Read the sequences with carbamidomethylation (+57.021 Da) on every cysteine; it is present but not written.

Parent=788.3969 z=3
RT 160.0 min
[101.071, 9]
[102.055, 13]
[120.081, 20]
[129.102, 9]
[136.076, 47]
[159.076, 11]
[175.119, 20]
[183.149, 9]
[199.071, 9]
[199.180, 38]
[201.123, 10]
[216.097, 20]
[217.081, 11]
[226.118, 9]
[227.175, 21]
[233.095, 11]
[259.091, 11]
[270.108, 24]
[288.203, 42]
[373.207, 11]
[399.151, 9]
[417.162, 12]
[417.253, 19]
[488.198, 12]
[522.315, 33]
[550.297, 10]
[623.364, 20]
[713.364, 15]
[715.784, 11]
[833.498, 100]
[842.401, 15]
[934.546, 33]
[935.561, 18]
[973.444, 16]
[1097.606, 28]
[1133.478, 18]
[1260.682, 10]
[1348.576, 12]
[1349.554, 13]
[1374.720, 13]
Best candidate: ASEEAAVTMVNYYTPITPHLR
Confidence: 0.99
Modified residues: none
Monoisotopic mass: 2362.1627 Da
Share of listed intensity explained: 64%
Bond coverage: 12 of 20
Protein match: Polypyrimidine tract-binding protein 3 (PTBP3, O95758)
Position in protein: 102-122
Species: Homo sapiens
Measured neutral mass: 2362.169 Da
Residues the ladder does not order: A1-S2, A6-V10, P15-I16, P18-H19
Explained peaks:
[101.071, 9] n/a
[102.055, 13] imm E
[120.081, 20] n/a
[129.102, 9] n/a
[136.076, 47] imm Y
[159.076, 11] b2
[175.119, 20] y1
[183.149, 9] n/a
[199.071, 9] int(SE-H2O)
[199.180, 38] n/a
[201.123, 10] int(VT)
[216.097, 20] n/a
[217.081, 11] int(SE)
[226.118, 9] n/a
[227.175, 21] n/a
[233.095, 11] int(TM)
[259.091, 11] int(EE)
[270.108, 24] b3-H2O
[288.203, 42] y2
[373.207, 11] n/a
[399.151, 9] b4-H2O
[417.162, 12] b4
[417.253, 19] y7++
[488.198, 12] b5
[522.315, 33] y4
[550.297, 10] n/a
[623.364, 20] y5
[713.364, 15] n/a
[715.784, 11] n/a
[833.498, 100] y7
[842.401, 15] n/a
[934.546, 33] y8
[935.561, 18] n/a
[973.444, 16] n/a
[1097.606, 28] y9
[1133.478, 18] n/a
[1260.682, 10] y10
[1348.576, 12] n/a
[1349.554, 13] n/a
[1374.720, 13] y11

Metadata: Material from Homo sapiens was analysed. Experimental condition: material: colorectal tissue, microdissected cells (FFPE); clinical group: adenoma. Fragmentation: HCD.